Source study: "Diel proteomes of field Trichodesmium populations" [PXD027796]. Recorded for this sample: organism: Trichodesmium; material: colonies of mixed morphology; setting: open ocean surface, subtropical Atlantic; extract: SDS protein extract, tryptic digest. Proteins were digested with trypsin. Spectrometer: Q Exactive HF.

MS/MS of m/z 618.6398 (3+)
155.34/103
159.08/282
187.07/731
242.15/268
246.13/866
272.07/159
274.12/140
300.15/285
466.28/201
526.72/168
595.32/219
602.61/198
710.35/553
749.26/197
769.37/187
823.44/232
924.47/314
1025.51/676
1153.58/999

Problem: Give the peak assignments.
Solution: 466.28 [y3 +YRK], 595.32 [y4 +E], 710.35 [y5 +D], 823.44 [y6 +L], 924.47 [y7 +T], 1025.51 [y8 +T], 1153.58 [y10 +GA], 187.07 [b2 +GE], 300.15 [b3 +L], 769.37 [y13-NH3 2+], 159.08 [a2], 242.15 [int LQ], 246.13 [int C(+57.02)I-CO], 274.12 [int C(+57.02)I]

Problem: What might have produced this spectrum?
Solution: {"GELQC(+57.02)IGATTLDEYRK": 0.99}

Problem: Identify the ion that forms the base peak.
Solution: Peak m/z 1153.58 -> y10: the last 10 residues (GATTLDEYRK), charge 1+.

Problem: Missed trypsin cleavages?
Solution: Total missed: 1 (after R15).

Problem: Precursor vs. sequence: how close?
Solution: The calculated m/z is 618.6402, so the error is -0.7 ppm.